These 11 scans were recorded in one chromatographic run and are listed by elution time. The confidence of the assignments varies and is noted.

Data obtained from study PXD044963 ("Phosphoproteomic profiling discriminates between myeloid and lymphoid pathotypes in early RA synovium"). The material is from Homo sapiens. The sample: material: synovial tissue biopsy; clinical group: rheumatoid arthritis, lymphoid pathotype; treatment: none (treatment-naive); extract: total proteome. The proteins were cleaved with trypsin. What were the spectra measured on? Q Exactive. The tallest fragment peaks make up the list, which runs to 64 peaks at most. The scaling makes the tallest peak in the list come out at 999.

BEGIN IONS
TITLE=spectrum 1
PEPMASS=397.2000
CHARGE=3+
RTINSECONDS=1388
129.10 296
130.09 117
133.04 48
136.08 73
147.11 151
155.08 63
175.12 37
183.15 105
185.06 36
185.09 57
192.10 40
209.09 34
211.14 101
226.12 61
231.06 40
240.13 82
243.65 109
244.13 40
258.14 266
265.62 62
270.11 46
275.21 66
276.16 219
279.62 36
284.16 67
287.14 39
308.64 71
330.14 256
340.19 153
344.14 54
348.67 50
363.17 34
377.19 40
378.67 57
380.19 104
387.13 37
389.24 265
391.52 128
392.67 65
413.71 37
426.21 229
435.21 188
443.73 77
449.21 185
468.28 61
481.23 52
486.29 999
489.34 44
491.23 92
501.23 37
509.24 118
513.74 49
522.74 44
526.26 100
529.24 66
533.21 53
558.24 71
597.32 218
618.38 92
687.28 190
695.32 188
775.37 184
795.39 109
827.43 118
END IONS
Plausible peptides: {"(+43.01)-KDKC(+57.02)EPLEK": "90%"}
Modifications: carbamylation on the N-terminus and carbamidomethylation on C4
Formula: C49H84N14O18S
Calculated mass: 1188.5809 Da
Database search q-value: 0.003
Assignments: 147.11 is y1, 276.16 is y2, 389.24 is y3, 486.29 is y4, 243.65 is y4^2, 775.37 is y6, 287.14 is b2, 129.10 is y1-H2O, 130.09 is y1-NH3, 258.14 is y2-H2O, 468.28 is y4-H2O, 597.32 is y5-H2O, 501.23 is y8-NH3^2, 270.11 is b2-NH3, 558.24 is b4-NH3, 279.62 is b4-NH3^2, 687.28 is b5-NH3, 344.14 is b5-NH3^2, 392.67 is b6-NH3^2, 449.21 is b7-NH3^2, 391.52 is p-NH3^3, 183.15 is int PL-CO, 211.14 is int PL, 244.13 is int DK, 340.19 is int EPL, 387.13 is int C(+57.02)EP, 133.04 is imm. C(cam)

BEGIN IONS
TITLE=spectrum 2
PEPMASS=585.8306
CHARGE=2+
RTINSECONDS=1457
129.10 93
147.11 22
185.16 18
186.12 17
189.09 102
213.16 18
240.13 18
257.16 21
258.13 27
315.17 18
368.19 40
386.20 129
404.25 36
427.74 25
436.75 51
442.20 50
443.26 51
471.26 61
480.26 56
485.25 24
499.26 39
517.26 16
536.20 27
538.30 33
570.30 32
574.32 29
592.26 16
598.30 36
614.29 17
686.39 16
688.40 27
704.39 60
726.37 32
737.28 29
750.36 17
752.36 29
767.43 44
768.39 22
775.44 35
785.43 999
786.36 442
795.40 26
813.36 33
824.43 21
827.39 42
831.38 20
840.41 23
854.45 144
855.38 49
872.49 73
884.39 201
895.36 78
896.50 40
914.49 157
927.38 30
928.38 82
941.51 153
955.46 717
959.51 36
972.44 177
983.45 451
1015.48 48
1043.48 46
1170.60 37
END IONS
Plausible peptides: {"AGKEPANVGVTK": "70%", "something unlisted": "30%"}
Assignments: 147.11 is y1, 404.25 is y4, 688.40 is y7, 914.49 is y9, 257.16 is b3, 386.20 is b4, 824.43 is b9, 129.10 is y1-H2O, 240.13 is b3-NH3, 368.19 is b4-H2O

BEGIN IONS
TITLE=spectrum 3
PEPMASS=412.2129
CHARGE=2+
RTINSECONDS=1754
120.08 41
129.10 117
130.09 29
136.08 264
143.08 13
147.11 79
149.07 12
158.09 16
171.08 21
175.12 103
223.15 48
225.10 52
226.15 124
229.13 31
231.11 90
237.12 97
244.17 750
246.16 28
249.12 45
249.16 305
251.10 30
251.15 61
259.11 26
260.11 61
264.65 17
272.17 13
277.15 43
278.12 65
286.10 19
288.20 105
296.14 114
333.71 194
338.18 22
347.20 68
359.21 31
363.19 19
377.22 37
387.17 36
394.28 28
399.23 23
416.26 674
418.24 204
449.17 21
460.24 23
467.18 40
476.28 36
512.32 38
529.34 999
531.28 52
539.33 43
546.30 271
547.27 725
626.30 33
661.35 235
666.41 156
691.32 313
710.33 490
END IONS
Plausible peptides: {"LYSTDPK": "98%"}
Modifications: none
Formula: C37H58N8O13
Calculated mass: 822.4123 Da
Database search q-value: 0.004
Assignments: 147.11 is y1, 244.17 is y2, 460.24 is y4, 547.27 is y5, 710.33 is y6, 277.15 is b2, 129.10 is y1-H2O, 130.09 is y1-NH3, 226.15 is y2-H2O, 249.16 is a2, 467.18 is int YSTD, 136.08 is imm. Y

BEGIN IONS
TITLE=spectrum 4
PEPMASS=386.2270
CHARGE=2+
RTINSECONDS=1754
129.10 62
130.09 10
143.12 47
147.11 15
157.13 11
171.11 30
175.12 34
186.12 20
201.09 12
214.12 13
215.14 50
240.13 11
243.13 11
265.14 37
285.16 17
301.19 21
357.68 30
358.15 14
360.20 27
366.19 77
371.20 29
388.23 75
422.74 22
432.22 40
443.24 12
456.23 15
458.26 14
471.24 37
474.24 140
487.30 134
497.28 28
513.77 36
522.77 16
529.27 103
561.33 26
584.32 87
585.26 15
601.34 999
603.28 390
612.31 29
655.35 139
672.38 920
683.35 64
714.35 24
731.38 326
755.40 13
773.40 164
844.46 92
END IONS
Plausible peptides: {"VANVNVR": "99%"}
Modifications: none
Formula: C32H58N12O10
Calculated mass: 770.4399 Da
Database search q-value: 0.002
Assignments: 175.12 is y1, 388.23 is y3, 487.30 is y4, 601.34 is y5, 672.38 is y6, 171.11 is b2, 285.16 is b3, 371.20 is y3-NH3, 584.32 is y5-NH3, 655.35 is y6-NH3, 143.12 is a2, 186.12 is int NV-CO, 214.12 is int NV

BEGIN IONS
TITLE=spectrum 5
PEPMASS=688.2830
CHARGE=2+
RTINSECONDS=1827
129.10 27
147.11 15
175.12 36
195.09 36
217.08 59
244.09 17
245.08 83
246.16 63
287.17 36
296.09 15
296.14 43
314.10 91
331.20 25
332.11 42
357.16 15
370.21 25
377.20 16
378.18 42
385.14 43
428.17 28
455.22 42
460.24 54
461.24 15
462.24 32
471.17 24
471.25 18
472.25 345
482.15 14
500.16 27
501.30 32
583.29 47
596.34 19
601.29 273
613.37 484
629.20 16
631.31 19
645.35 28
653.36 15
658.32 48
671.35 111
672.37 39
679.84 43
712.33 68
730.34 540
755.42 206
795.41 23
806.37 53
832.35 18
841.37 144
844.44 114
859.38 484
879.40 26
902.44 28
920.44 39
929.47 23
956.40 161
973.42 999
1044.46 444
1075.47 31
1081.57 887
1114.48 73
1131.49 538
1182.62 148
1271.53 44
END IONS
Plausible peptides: {"DESANQ(+0.98)EEPEAR": "99%"}
Modifications: deamidation on Q6
Formula: C53H82N16O27
Calculated mass: 1374.5535 Da
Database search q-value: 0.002
Assignments: 175.12 is y1, 246.16 is y2, 472.25 is y4, 601.29 is y5, 730.34 is y6, 859.38 is y7, 973.42 is y8, 1044.46 is y9, 1131.49 is y10, 245.08 is b2, 332.11 is b3, 455.22 is y4-NH3, 583.29 is y5-H2O, 712.33 is y6-H2O, 357.16 is y6-NH3^2, 841.37 is y7-H2O, 956.40 is y8-NH3, 314.10 is b3-H2O, 385.14 is b4-H2O, 500.16 is b5-NH3, 629.20 is b6-NH3, 217.08 is a2, 244.09 is int NQ(+0.98)

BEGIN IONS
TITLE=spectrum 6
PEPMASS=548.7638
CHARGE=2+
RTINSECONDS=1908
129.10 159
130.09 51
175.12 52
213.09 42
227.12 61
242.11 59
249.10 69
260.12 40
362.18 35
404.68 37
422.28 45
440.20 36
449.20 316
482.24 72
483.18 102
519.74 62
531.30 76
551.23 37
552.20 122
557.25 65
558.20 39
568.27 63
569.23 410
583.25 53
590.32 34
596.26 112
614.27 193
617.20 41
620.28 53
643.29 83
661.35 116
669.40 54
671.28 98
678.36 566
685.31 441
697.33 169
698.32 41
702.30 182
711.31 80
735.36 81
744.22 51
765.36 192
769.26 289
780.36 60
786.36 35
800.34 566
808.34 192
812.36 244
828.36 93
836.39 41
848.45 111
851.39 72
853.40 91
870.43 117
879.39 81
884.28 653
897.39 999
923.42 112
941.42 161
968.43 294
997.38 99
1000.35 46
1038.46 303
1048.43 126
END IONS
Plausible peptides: {"KAPDAGGC(+57.02)LHA": "99%"}
Modifications: carbamidomethylation on C8
Formula: C45H73N15O15S
Calculated mass: 1095.5131 Da
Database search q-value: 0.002
Assignments: 227.12 is y2, 557.25 is y5, 614.27 is y6, 685.31 is y7, 800.34 is y8, 897.39 is y9, 449.20 is y9^2, 968.43 is y10, 870.43 is b9, 879.39 is y9-H2O, 440.20 is y9-H2O^2, 558.20 is int PDAGGC(+57.02)

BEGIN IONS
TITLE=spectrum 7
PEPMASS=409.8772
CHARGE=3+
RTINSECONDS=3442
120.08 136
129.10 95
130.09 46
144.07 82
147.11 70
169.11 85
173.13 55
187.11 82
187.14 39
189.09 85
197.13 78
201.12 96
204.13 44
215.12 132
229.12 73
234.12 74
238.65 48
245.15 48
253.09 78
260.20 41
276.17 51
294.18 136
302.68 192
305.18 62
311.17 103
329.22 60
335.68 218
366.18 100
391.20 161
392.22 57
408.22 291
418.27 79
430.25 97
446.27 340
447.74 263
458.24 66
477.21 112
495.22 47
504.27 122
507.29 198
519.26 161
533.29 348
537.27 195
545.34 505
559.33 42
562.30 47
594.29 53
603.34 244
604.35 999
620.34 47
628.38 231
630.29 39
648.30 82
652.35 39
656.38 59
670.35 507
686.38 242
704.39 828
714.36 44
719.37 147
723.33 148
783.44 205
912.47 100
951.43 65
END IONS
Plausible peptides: {"DTVQ(+0.98)IHDITGK": "95%"}
Modifications: deamidation on Q4
Formula: C52H86N14O20
Calculated mass: 1226.6143 Da
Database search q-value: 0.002
Assignments: 147.11 is y1, 204.13 is y2, 305.18 is y3, 418.27 is y4, 533.29 is y5, 670.35 is y6, 335.68 is y6^2, 783.44 is y7, 392.22 is y7^2, 912.47 is y8, 129.10 is y1-H2O, 130.09 is y1-NH3, 187.11 is y2-NH3, 201.12 is y4-NH3^2, 652.35 is y6-H2O, 447.74 is y8-H2O^2, 189.09 is a2, 366.18 is int IHD, 495.22 is int Q(+0.98)IHD

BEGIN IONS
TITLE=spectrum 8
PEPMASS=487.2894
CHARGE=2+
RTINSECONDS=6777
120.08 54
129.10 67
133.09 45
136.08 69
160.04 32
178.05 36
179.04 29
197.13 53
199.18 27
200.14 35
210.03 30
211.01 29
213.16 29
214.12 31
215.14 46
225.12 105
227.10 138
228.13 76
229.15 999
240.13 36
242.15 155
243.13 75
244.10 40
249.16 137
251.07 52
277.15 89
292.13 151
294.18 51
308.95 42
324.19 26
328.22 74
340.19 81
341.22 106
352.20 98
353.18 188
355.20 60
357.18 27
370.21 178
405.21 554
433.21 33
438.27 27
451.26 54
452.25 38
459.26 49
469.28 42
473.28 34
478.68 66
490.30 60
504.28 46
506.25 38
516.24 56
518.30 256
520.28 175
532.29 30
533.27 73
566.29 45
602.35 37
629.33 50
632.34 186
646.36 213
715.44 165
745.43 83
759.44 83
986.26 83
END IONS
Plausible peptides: {"GALQYLVPI": "98%"}
Modifications: none
Formula: C47H76N10O12
Calculated mass: 972.5644 Da
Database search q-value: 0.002
Assignments: 229.15 is y2, 328.22 is y3, 242.15 is b3, 370.21 is b4, 533.27 is b5, 646.36 is b6, 745.43 is b7, 352.20 is b4-H2O, 353.18 is b4-NH3, 516.24 is b5-NH3, 629.33 is b6-NH3, 405.21 is int LQY, 473.28 is int YLVP, 504.28 is int QYLV, 518.30 is int LQYL, 136.08 is imm. Y

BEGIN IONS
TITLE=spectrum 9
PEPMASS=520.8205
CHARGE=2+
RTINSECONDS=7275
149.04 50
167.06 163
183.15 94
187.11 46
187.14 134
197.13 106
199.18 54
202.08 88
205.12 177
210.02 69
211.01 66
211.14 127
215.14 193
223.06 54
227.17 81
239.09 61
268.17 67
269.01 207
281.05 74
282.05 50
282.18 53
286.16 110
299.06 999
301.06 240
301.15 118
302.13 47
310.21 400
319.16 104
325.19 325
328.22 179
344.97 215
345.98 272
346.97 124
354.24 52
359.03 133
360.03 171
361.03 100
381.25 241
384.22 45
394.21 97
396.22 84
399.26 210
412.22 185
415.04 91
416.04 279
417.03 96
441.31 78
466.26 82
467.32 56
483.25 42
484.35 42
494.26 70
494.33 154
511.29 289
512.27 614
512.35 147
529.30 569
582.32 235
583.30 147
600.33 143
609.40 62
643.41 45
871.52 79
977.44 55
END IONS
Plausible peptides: {"LTLLAPLNSV": "99%"}
Modifications: none
Formula: C48H85N11O14
Calculated mass: 1039.6277 Da
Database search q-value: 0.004
Assignments: 205.12 is y2, 319.16 is y3, 529.30 is y5, 600.33 is y6, 215.14 is b2, 328.22 is b3, 441.31 is b4, 512.35 is b5, 609.40 is b6, 187.11 is y2-H2O, 301.15 is y3-H2O, 302.13 is y3-NH3, 511.29 is y5-H2O, 512.27 is y5-NH3, 583.30 is y6-NH3, 197.13 is b2-H2O, 310.21 is b3-H2O, 494.33 is b5-H2O, 187.14 is a2, 484.35 is a5, 183.15 is int PL-CO, 199.18 is int LL-CO, 202.08 is int NS, 211.14 is int PL, 227.17 is int LL, 282.18 is int LAP, 325.19 is int PLN, 396.22 is int APLN, 399.26 is int TLLA, 412.22 is int PLNS

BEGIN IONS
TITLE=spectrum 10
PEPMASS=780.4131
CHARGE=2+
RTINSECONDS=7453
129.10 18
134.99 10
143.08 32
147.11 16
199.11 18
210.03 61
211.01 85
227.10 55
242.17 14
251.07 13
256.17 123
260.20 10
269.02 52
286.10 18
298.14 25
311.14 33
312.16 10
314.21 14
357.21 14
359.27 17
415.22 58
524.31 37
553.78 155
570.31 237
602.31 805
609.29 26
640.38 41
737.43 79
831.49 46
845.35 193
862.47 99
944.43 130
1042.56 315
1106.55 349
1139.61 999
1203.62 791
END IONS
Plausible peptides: {"(+43.01)-VLTPPM(+15.99)GTVMDVLK": "50%", "(+43.01)-VLTPP(+15.99)MGTVMDVLK": "35%", "something unlisted": "15%"}
Assignments for the first candidate: 147.11 is y1, 260.20 is y2, 359.27 is y3, 862.47 is y8, 1106.55 is y10, 553.78 is y10^2, 1203.62 is y11, 602.31 is y11^2, 143.08 is b1, 256.17 is b2, 357.21 is b3, 129.10 is y1-H2O, 1042.56 is y10-CH4SO, 1139.61 is y11-CH4SO, 570.31 is y11-CH4SO^2, 199.11 is int TP

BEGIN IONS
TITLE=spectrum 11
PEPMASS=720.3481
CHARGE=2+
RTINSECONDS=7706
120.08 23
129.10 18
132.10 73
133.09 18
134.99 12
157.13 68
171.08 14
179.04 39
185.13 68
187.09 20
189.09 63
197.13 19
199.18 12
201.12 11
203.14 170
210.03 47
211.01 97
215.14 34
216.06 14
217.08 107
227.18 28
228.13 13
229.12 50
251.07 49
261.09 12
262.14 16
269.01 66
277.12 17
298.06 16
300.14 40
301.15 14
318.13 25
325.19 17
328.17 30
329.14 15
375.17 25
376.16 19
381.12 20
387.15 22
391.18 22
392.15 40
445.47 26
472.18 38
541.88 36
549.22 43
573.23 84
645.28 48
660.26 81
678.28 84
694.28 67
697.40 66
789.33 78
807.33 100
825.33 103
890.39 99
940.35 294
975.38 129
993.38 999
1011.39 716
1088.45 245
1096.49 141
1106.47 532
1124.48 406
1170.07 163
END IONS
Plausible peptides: {"SETSGSFEDALLAI": "99%"}
Modifications: none
Formula: C62H98N14O25
Calculated mass: 1438.6828 Da
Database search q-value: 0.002
Assignments: 132.10 is y1, 203.14 is y2, 217.08 is b2, 318.13 is b3, 549.22 is b6, 825.33 is b8, 940.35 is b9, 1011.39 is b10, 1124.48 is b11, 185.13 is y2-H2O, 387.15 is b4-H2O, 678.28 is b7-H2O, 993.38 is b10-H2O, 1106.47 is b11-H2O, 189.09 is a2, 199.18 is int LL-CO, 227.18 is int LL, 277.12 is int FE, 392.15 is int FED, 120.08 is imm. F